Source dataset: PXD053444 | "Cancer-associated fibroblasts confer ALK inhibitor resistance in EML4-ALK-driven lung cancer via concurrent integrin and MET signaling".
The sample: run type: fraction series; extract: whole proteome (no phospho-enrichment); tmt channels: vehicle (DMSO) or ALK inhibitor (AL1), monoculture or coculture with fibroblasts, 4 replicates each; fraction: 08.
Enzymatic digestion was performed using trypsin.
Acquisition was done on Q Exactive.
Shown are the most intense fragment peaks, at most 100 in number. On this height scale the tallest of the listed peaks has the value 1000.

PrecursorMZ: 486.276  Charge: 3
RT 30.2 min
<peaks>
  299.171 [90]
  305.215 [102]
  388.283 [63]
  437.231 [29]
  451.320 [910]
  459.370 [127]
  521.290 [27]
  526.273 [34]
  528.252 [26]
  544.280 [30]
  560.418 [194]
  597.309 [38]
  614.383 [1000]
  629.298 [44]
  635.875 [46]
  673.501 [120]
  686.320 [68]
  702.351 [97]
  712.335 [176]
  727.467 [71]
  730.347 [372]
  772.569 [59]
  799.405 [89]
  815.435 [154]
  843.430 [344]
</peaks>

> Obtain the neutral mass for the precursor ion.
1455.806 Da, which is the difference m/z − 1.00728 multiplied by 3.

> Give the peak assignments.
451.320 → y1
614.383 → y2
727.467 → y3
635.875 → y8²⁺
528.252 → b5
629.298 → b6
730.347 → b7
843.430 → b8
712.335 → b7-H2O
702.351 → a7
815.435 → a8
305.215 → whole tag

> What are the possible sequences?
DAGQRTTIYK[TMTpro] (99%)

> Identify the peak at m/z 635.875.
Ion: y8²⁺. m/z: 635.875. Corresponds to the last 8 residues (GQRTTIYK), charge 2+.

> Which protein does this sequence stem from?
Proliferation-associated protein 2G4 (PA2G4, Q9UQ80), residues 239 to 248.

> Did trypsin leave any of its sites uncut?
Yes: after R5 (1 in all).

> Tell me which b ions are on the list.
b5, b6, b7 and b8.